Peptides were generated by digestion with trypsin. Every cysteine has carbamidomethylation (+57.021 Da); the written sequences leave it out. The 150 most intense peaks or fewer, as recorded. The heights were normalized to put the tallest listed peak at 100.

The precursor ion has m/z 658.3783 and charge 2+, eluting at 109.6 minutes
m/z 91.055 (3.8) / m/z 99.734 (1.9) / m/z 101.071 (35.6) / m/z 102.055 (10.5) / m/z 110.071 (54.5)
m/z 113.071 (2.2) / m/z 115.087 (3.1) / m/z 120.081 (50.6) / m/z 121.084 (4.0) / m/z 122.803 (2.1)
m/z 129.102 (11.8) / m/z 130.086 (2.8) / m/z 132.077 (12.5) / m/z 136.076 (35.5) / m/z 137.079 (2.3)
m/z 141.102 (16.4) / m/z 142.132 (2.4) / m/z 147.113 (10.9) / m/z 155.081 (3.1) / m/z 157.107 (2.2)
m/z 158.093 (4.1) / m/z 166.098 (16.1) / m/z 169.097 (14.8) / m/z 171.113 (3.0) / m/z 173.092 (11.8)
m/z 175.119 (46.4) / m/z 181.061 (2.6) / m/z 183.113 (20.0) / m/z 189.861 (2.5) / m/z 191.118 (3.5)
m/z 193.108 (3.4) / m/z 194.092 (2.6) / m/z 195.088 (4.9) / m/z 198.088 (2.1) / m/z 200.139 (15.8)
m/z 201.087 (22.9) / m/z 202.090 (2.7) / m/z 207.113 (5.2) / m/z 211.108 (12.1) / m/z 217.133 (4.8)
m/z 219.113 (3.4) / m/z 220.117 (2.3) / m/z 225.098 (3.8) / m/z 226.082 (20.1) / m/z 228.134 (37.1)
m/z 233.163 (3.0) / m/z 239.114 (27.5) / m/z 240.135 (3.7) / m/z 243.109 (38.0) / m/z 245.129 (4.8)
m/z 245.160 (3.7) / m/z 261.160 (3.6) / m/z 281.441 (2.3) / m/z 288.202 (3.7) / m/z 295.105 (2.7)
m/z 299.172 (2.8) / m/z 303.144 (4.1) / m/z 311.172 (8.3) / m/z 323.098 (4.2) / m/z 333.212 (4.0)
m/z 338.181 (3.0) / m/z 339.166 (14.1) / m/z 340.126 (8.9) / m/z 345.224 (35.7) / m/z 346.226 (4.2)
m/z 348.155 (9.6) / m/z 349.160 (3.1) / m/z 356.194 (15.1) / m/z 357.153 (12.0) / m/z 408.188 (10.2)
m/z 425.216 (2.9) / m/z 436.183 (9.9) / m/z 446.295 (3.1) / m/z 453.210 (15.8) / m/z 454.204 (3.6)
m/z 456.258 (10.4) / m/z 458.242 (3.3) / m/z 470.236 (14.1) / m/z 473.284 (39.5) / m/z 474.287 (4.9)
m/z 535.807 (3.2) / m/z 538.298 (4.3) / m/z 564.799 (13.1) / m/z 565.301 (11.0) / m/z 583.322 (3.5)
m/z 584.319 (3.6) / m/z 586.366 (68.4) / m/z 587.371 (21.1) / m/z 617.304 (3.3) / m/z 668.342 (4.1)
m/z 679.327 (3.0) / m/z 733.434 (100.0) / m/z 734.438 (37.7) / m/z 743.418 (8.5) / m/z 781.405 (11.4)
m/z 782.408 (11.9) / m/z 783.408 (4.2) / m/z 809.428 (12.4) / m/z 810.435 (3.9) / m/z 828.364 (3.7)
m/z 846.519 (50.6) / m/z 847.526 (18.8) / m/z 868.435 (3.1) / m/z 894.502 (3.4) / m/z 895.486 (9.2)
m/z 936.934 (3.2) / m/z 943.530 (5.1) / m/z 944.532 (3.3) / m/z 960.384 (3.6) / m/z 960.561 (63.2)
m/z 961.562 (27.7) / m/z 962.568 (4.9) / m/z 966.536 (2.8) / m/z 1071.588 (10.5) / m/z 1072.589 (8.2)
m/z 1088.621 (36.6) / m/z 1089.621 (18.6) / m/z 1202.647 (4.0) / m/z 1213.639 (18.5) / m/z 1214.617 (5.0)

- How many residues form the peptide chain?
  Residues: 11.

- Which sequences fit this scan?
  INQNLFLQGLR
Confidence: secure
Alternative assignments: none

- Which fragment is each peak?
  101.071 = imm Q; 120.081 = imm F; 121.084 = imm F iso1; 157.107 = y1-H2O; 158.093 = y1-NH3; 171.113 = internal GL; 175.119 = y1; 200.139 = a2; 211.108 = b2-NH3; 228.134 = b2; 233.163 = internal LF-CO; 243.109 = internal NQ; 261.160 = internal LF; 288.202 = y2; 299.172 = internal LQG; 338.181 = b3-H2O; 339.166 = b3-NH3; 345.224 = y3; 346.226 = y3 iso1; 356.194 = b3; 357.153 = internal NQN; 453.210 = b4-NH3; 456.258 = y4-NH3; 470.236 = b4; 473.284 = y4; 474.287 = y4 iso1; 583.322 = b5; 586.366 = y5; 587.371 = y5 iso1; 733.434 = y6; 734.438 = y6 iso1; 846.519 = y7; 847.526 = y7 iso1; 943.530 = y8-NH3; 944.532 = y8-NH3 iso1; 960.561 = y8; 961.562 = y8 iso1; 962.568 = y8 iso2; 1071.588 = y9-NH3; 1072.589 = y9-NH3 iso1; 1088.621 = y9; 1089.621 = y9 iso1

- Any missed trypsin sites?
  No, none.